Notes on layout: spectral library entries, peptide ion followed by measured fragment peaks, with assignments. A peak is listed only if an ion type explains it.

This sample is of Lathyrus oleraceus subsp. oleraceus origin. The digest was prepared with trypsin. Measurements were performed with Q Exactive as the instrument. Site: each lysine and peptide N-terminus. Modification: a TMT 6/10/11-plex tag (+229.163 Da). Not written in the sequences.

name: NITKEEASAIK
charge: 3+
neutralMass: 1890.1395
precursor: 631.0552
#MZ Abund ion
230.1701 999 whole tag
316.2181 81 a1
344.2129 347 b1
376.2757 455 y1
429.3017 124 a2
457.2971 195 b2
489.3597 159 y2
558.3452 95 b3
560.3968 112 y3
647.4272 146 y4
692.8963 40 b9-H2O^2+
717.9330 47 y9^2+
718.4730 121 y5
774.4749 65 y10^2+
847.5095 88 y6
976.5507 79 y7
1044.6460 106 b5
1145.6923 130 a6
1173.6846 250 b6
1244.7256 110 b7
1303.7618 59 a8
1331.7563 351 b8
1402.7921 208 b9
1891.1460 839 p
Chance of being right: 0.99

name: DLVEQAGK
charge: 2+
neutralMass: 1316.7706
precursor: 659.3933
#MZ Abund ion
230.1702 948 whole tag
345.1970 999 b1
376.2755 350 y1
430.2864 307 a2
433.2972 368 y2
458.2810 689 b2
504.3345 339 y3
529.3543 155 a3
557.3495 540 b3
614.3804 31 y4-H2O
615.3666 102 y4-NH3
632.3907 197 y4
650.8812 52 p-NH3^2+
686.3923 489 b4
743.4265 68 y5-H2O
761.4352 232 y5
786.4531 68 a5
814.4512 382 b5
857.4920 36 a6
860.5051 215 y6
885.4864 161 b6
973.5879 169 y7
1317.7776 939 p
Chance of being right: 0.99

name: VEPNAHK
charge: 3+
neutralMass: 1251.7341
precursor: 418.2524
#MZ Abund ion
110.0716 636 imm. H
181.1084 25 AH-CO internal
209.1035 43 AH internal
212.1030 83 PN internal
230.1702 773 whole tag
283.1405 22 PNA internal
301.2436 201 a1
329.2385 414 b1
359.2486 25 y1-NH3
376.2755 851 y1
430.2865 180 a2
440.2705 52 b2-H2O
458.2813 999 b2
495.3232 50 y2-H2O
513.3348 622 y2
555.3342 98 b3
584.3705 114 y3
641.3829 166 a4
669.3765 393 b4
698.4177 26 y4
712.4189 141 a5
740.4139 78 b5
778.4395 35 y5-NH3
795.4655 75 y5
906.4987 30 y6-H2O
Chance of being right: 0.99

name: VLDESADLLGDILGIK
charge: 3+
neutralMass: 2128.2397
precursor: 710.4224
#MZ Abund ion
143.1176 21 LG-CO internal
171.1132 19 LG internal
230.1704 240 whole tag
274.1034 45 SAD internal
286.1397 52 LGD internal
329.2390 68 b1
376.2756 321 y1
442.3242 65 b2
489.3615 215 y2
546.3818 547 y3
557.3496 220 b3
659.4654 239 y4
686.3942 153 b4
755.4138 150 b5-H2O
773.4232 140 b5
844.4641 57 b6
959.4900 999 b7
1072.5746 131 b8
1357.7030 77 b11
Chance of being right: 0.99

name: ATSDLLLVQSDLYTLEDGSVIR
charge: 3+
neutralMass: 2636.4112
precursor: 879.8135
#MZ Abund ion
136.0757 75 imm. Y
158.0923 16 y1-NH3
175.1189 154 y1
185.1649 42 LV-CO internal
187.1439 22 TL-CO internal
198.0874 19 QS-H2O internal
213.1597 26 LV internal
215.1388 27 TL internal
216.0980 23 QS internal
227.1753 17 LL internal
228.1341 60 VQ internal
230.1701 72 whole tag
243.1340 17 LE internal
265.1184 25 YT internal
271.1764 46 y2-NH3
288.2028 33 y2
301.2072 37 b1
313.1141 67 QSD-H2O internal
316.1503 23 SDL internal
331.1247 58 QSD internal
387.2715 23 y3
402.2545 33 b2
474.3035 18 y4
531.3248 421 y5
604.3137 681 b4
646.3521 90 y6
689.4038 46 a5
717.3978 787 b5
775.3952 110 y7
802.4862 80 a6
830.4818 999 b6
888.4777 87 y8
915.5720 41 a7
943.5662 421 b7
989.5256 179 y9
1042.6335 113 b8
1134.5747 22 y10-H2O
1152.5901 139 y10
1265.6727 71 y11
1380.7036 36 y12
1467.7318 53 y13
1577.7714 30 y14-H2O
Chance of being right: 0.99

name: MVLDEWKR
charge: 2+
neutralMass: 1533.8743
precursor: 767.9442
#MZ Abund ion
112.0871 63 imm. R-NH3
175.1190 152 y1
230.1702 999 whole tag
333.2156 87 a1
361.2107 295 b1
415.2492 92 y4-H2O^2+
424.2544 94 y4^2+
432.2838 62 a2
460.2779 83 b2
688.3869 218 b4
759.4327 71 p-NH3^2+
817.4307 88 b5
830.4721 74 y4-NH3
847.5009 193 y4
1003.5067 105 b6
1534.8831 477 p
Chance of being right: 0.98